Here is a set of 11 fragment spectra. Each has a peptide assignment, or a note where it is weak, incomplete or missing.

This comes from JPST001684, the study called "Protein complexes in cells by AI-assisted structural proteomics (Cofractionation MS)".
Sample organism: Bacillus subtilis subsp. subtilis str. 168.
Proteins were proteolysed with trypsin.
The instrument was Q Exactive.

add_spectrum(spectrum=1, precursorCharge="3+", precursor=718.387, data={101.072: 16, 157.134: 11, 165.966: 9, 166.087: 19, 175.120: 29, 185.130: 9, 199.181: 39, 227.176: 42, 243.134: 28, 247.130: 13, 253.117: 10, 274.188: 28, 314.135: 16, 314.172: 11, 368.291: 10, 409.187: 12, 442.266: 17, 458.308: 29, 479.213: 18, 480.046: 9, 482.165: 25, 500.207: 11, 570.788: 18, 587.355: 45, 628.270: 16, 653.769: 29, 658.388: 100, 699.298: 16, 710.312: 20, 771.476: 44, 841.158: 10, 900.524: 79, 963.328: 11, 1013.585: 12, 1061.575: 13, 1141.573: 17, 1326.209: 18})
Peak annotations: imm. Q 101.072, int AL-CO 157.134, y1 175.120, int AL 185.130, a2 199.181, b2 227.176, int LE 243.134, y2 274.188, int PDT 314.135, int ALE 314.172, b4 442.266, y4 458.308, y5 587.355, y6 658.388, y7 771.476, y8 900.524, y9 1013.585
First choice: LLSQPDTGEQALEIAEALVR
Confidence in the match: confident
Mods: none | Taxon: Bacillus subtilis

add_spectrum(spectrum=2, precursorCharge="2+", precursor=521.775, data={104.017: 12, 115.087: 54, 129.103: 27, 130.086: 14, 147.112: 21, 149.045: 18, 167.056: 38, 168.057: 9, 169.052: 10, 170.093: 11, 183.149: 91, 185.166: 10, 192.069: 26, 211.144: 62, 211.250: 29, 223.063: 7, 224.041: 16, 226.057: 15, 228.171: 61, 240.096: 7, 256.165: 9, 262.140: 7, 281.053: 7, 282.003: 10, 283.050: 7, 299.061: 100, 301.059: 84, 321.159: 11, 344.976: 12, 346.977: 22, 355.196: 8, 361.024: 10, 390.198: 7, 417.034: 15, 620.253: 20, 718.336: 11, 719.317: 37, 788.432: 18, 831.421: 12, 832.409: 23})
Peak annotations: y1-H2O 129.103, y1-NH3 130.086, y1 147.112, a2 183.149, b2 211.144, y2 262.140, y3 390.198, y5 620.253, y6 719.317, y7 832.409
First choice: LPLVDDQN(deam)K
Confidence in the match: fairly confident
Mods: deamidation on N8 | Taxon: Bacillus subtilis

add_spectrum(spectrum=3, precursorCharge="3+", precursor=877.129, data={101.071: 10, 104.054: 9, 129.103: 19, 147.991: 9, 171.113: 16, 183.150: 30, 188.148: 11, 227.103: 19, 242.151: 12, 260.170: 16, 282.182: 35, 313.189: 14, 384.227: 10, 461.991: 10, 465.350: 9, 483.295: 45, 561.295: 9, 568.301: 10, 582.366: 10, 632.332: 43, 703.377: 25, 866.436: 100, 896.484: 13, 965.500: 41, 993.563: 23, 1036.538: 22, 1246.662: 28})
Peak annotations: imm. Q 101.071, imm. M 104.054, b2 171.113, b3 242.151, int PLA 282.182, b4 313.189, int VGVQ 384.227, b6 483.295, y5 561.295, b7 582.366, y6 632.332, y7 703.377, y8 866.436, y9 965.500, y10 1036.538, y12 1246.662
First choice: AVAAGIVGVQVDGMDPLAVYAATAE(me)AR
Confidence in the match: tentative
Not ruled out: AVAAGIVGVQVDGMDPLAVYAATAEAR(me) [tentative]
Localization is not certain.
Taxon: Bacillus subtilis

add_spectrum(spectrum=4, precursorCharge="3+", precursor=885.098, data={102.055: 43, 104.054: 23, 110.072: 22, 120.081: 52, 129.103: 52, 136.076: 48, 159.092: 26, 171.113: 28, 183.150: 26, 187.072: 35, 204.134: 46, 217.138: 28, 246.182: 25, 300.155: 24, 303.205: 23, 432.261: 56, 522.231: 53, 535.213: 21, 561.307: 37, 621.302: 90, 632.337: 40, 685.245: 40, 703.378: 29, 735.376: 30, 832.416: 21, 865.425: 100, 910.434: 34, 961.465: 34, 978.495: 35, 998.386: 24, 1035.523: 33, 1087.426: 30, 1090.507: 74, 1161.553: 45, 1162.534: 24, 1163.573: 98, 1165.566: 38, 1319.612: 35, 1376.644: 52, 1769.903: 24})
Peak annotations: imm. E 102.055, imm. M 104.054, imm. H 110.072, y1-H2O 129.103, imm. W 159.092, int AV 171.113, int GE 187.072, y2 246.182, int IGE 300.155, y3 432.261, b5 522.231, y4 561.307, b6 621.302, y5 632.337, y6 703.378, y7 832.416, b8 865.425, y8 961.465, b9 978.495, b10 1035.523, y9 1090.507, y10 1161.553, y12 1319.612, y13 1376.644
First choice: PDTHAVIMIGEIGGTAEEEAAEWVK
Confidence in the match: confident
Mods: none | Taxon: Bacillus subtilis

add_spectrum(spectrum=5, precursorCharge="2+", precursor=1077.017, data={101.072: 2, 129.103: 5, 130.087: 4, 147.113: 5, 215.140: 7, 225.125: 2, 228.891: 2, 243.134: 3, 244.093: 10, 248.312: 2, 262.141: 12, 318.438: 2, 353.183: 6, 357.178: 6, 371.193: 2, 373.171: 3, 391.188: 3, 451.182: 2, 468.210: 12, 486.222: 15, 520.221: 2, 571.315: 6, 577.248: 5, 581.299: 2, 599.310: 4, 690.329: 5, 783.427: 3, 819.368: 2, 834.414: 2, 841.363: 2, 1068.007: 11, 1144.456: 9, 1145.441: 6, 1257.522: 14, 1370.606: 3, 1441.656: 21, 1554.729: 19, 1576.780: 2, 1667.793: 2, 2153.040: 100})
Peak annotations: imm. Q 101.072, y1-H2O 129.103, y1-NH3 130.087, y1 147.113, a2 215.140, b2-H2O 225.125, b2 243.134, int QD 244.093, y2 262.141, b3-H2O 353.183, int LQD 357.178, b3 371.193, y3-H2O 373.171, y3 391.188, int E(na)LGE 451.182, b4-H2O 468.210, b4 486.222, y4 520.221, y5 577.248, b5-H2O 581.299, b5 599.310, y6 690.329, b7 783.427, y15 2+ 834.414, y7 841.363, precursor-H2O 2+ 1068.007, y10 1144.456, y11 1257.522, y12 1370.606, y13 1441.656, y14 1554.729, b14 1576.780, y15 1667.793, precursor 2153.040
First choice: ELQDIIAILGMDELGEEDK plus a sodium ion in place of a proton (+21.982 Da), site not determined
Confidence in the match: fairly confident
Taxon: Bacillus subtilis

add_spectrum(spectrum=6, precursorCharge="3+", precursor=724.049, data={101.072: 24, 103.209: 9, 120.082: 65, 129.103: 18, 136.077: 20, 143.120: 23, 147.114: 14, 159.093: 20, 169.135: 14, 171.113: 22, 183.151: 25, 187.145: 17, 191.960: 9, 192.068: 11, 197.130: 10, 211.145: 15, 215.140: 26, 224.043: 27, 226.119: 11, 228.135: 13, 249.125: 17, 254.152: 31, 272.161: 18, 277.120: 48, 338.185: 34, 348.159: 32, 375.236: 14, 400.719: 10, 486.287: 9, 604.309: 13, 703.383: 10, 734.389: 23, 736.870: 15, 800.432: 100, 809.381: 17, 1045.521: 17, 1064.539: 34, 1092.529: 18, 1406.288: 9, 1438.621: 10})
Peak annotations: imm. Q 101.072, imm. F 120.082, int AVG 228.135, a2 249.125, int VGP 254.152, b2 277.120, b3 348.159, y3 375.236, y7 2+ 400.719, y5 604.309, y6 703.383, y7 800.432, y9 1045.521
First choice: FEAVGPILQGLNMPVNDLSR
Confidence in the match: fairly confident
Mods: none | Taxon: Bacillus subtilis

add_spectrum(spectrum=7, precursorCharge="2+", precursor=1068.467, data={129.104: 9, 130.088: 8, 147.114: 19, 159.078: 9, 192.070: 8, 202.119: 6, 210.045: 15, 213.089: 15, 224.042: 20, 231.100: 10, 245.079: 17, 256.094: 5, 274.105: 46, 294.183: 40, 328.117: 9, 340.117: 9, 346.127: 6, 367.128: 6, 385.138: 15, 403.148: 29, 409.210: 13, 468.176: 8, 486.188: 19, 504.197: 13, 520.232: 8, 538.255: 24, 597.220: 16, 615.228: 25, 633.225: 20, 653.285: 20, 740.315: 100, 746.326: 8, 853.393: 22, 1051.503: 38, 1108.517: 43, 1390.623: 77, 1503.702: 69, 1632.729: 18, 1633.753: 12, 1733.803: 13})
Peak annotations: y1-H2O 129.104, y1-NH3 130.088, y1 147.114, b2 159.078, int ET-H2O 213.089, int ET 231.100, int DE 245.079, b3-H2O 256.094, b3 274.105, y2 294.183, int DET-H2O 328.117, int DET 346.127, b4-H2O 385.138, b4 403.148, y3 409.210, b5-H2O 486.188, b5 504.197, y4 538.255, b6-H2O 615.228, y5 653.285, y6 740.315, b7 746.326, y7 853.393, y9 1051.503, y10 1108.517, y13 1390.623, y14 1503.702, y16 1733.803
First choice: TGDETEIN(-nh3)GQGPTISDEDFK
Confidence in the match: tentative
Not ruled out: TGDETEINGQ(-nh3)GPTISDEDFK [doubtful]
Localization is not certain.

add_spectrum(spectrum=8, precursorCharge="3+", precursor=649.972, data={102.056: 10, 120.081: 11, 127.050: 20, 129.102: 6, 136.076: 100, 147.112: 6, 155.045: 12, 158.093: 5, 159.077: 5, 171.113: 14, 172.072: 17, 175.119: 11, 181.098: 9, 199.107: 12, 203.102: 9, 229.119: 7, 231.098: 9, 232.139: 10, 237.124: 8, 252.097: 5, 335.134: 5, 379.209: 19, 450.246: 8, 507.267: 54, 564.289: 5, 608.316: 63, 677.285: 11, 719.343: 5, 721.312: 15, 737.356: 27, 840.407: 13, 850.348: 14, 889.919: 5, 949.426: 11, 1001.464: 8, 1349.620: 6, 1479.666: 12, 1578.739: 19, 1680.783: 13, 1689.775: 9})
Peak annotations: imm. E 102.056, imm. F 120.081, imm. Y 136.076, b2-NH3 155.045, y1-NH3 158.093, int TG 159.077, int PT-CO 171.113, b2 172.072, y1 175.119, int PT-H2O 181.098, int PT 199.107, int TE-CO 203.102, int VE 229.119, int TE 231.098, y2 232.139, b3-NH3 252.097, y3 379.209, y4 450.246, y5 507.267, y6 608.316, y7 737.356, y15 2+ 840.407, y9 1001.464, y13 1479.666, y14 1578.739
First choice: GNPTVEVEVYTETGAFGR with a sodium ion in place of a proton (+21.982 Da) (unlocalised)
Confidence in the match: fairly confident
Taxon: Bacillus subtilis

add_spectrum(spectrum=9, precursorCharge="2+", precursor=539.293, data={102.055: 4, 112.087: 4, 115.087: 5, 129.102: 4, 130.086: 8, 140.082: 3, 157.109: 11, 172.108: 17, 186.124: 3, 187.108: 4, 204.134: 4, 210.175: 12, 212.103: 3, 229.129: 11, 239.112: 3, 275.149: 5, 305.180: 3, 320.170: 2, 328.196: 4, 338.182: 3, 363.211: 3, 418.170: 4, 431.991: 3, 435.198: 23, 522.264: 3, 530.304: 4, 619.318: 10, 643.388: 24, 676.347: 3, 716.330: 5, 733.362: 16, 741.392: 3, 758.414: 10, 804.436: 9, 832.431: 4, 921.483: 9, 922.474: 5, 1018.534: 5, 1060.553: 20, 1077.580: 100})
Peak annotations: imm. R-NH3 112.087, y1-NH3 172.108, y2-NH3 229.129, b2 320.170, y3-NH3 328.196, b3-NH3 418.170, b3 435.198, y5 530.304, b5 619.318, y6 643.388, b6-NH3 716.330, b6 733.362, y7-NH3 741.392, y7 758.414, a7 804.436, b7 832.431, y8 921.483, precursor 1077.580
First choice: RYDLANVGR(me)
Confidence in the match: fairly confident
Mods: methylation on R9 | Taxon: Bacillus subtilis

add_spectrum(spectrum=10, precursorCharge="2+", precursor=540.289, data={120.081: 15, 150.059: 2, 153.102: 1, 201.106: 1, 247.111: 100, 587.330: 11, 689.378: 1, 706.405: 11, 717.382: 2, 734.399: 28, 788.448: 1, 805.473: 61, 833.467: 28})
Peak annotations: imm. F 120.081, y1 150.059, y2 247.111, b5 587.330, a6 706.405, b6 734.399, a7 805.473, b7 833.467
First choice: RVSPFFVPM
Confidence in the match: confident
Mods: none | Taxon: Bacillus subtilis

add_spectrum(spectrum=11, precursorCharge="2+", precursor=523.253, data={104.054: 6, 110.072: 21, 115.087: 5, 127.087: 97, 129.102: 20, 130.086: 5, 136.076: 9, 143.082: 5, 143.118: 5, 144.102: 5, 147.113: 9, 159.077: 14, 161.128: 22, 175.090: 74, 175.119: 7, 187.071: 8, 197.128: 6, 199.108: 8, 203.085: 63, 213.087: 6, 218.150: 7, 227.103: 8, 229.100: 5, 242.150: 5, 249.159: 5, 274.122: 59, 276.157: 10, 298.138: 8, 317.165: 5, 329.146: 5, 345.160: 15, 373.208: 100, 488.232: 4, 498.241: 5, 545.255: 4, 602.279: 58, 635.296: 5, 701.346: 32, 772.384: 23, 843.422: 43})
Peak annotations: none
First choice: none found